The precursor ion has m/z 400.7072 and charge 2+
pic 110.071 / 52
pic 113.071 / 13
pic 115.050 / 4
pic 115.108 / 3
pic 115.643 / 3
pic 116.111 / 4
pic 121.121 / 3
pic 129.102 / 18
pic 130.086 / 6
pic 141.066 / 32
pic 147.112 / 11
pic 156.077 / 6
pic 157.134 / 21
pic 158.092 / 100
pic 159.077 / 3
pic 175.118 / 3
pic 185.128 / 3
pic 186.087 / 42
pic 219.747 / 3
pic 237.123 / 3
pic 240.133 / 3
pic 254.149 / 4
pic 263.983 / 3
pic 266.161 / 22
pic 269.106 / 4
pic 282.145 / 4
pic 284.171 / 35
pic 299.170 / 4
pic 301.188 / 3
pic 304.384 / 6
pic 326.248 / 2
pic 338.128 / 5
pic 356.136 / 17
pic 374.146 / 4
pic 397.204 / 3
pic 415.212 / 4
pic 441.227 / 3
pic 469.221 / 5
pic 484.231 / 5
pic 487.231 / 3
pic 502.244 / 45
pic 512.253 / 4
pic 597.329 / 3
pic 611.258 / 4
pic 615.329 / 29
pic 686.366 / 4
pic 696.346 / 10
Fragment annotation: imm(H) at 110.071, y1-H2O at 129.102, y1-NH3 at 130.086, y1 at 147.112, internal-AI-CO at 157.134, a2 at 158.092, internal-AI at 185.128, b2 at 186.087, y2-H2O at 266.161, internal-MH at 269.106, b3-NH3 at 282.145, y2 at 284.171, b3 at 299.170, internal-SMH-H2O at 338.128, internal-SMH at 356.136, y3-H2O at 397.204, y3 at 415.212, internal-ISMH at 469.221, y4-H2O at 484.231, y4 at 502.244, y5 at 615.329, y6 at 686.366
ID: NAISMHK
How sure: secure
PTMs: none
Elemental formula: C33H57N11O10S
Error: -1.5 ppm
Intensity explained: 77%
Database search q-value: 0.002
Order not shown by the fragments: none

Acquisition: The sample analysed here came from Prorocentrum donghaiense. Conditions of this sample: material: cells (field phytoplankton); setting: coastal sea, dinoflagellate bloom area; extract: tryptic peptides, high-pH reversed-phase fraction. Proteolytic enzyme: trypsin. These are HCD spectra acquired on Q Exactive HF.